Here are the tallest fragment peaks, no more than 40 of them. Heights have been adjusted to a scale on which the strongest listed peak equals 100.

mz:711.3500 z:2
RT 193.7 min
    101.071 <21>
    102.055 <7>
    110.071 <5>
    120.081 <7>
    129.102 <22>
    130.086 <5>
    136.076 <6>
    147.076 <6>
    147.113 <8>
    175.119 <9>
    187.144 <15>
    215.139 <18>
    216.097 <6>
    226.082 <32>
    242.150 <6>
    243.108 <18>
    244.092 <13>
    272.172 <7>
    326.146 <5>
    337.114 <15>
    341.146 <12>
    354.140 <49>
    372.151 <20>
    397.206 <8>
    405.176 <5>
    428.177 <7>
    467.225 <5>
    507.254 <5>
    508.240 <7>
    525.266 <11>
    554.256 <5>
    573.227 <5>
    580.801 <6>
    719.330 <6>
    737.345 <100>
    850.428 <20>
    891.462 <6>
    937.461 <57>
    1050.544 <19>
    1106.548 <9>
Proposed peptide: ENQLSLPDQSYK
Posterior probability: 99%
Modifications: none | Elemental formula: C61H96N16O23 | Monoisotopic mass: 1420.6834 Da | Bond coverage: 8 of 11 | From protein: Fibrous sheath-interacting protein 2 (FSIP2, Q5CZC0) | Location: 5436-5447 | Neutral mass: 1420.685 Da | Residues whose order the peaks leave open: E1-N2, P7-D8, S10-Y11
Annotation:
147.113	y1
397.206	y3
525.266	y4
737.345	y6
850.428	y7
937.461	y8
1050.544	y9
244.092	b2
372.151	b3
129.102	y1-H2O
130.086	y1-NH3
507.254	y4-H2O
508.240	y4-NH3
719.330	y6-H2O
580.801	y10-H2O++
226.082	b2-H2O
354.140	b3-H2O
467.225	b4-H2O
554.256	b5-H2O
102.055	a1
216.097	a2
242.150	internal QL
243.108	internal NQ
341.146	internal PDQ
428.177	internal PDQS
101.071	Imm-Q
136.076	Imm-Y

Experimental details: Organism(s): Homo sapiens. Sample conditions: material: ejaculated spermatozoa. Cleavage enzyme: trypsin. MS/MS fragmentation: HCD.